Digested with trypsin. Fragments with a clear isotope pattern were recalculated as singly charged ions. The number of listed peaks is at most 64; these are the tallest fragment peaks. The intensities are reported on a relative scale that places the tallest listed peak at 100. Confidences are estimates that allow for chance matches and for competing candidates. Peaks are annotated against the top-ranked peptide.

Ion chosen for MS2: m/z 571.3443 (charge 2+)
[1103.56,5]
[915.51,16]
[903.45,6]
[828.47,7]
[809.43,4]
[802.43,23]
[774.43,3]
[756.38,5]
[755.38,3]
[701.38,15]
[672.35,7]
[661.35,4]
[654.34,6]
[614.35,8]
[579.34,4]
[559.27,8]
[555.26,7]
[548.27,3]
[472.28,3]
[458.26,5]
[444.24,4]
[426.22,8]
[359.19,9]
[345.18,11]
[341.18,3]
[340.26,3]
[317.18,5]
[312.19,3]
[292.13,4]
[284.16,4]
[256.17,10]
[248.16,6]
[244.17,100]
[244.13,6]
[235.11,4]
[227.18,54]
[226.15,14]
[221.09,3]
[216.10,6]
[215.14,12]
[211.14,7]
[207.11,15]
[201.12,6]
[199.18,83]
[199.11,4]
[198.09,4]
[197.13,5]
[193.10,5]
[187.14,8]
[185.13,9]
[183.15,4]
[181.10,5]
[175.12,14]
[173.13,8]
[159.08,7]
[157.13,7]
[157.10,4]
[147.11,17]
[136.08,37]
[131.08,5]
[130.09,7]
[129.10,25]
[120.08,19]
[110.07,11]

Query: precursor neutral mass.
1140.674 Da = 2 × (m/z − 1.00728).

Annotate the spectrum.
147.11 y1 | 244.17 y2 | 359.19 y3 | 458.26 y4 | 614.35 y6 | 701.38 y7 | 802.43 y8 | 915.51 y9 | 227.18 b2 | 340.26 b3 | 129.10 y1-H2O | 130.09 y1-NH3 | 226.15 y2-H2O | 341.18 y3-H2O | 199.18 a2 | 157.10 int. GV | 187.14 int. IT-CO | 197.13 int. IT-H2O | 215.14 int. IT | 244.13 int. SGV | 256.17 int. GVV | 345.18 int. TSGV

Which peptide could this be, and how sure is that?
LLITSGVVDPK
ID confidence: 99%

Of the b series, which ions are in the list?
b2 and b3.

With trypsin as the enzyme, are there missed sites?
Zero missed sites.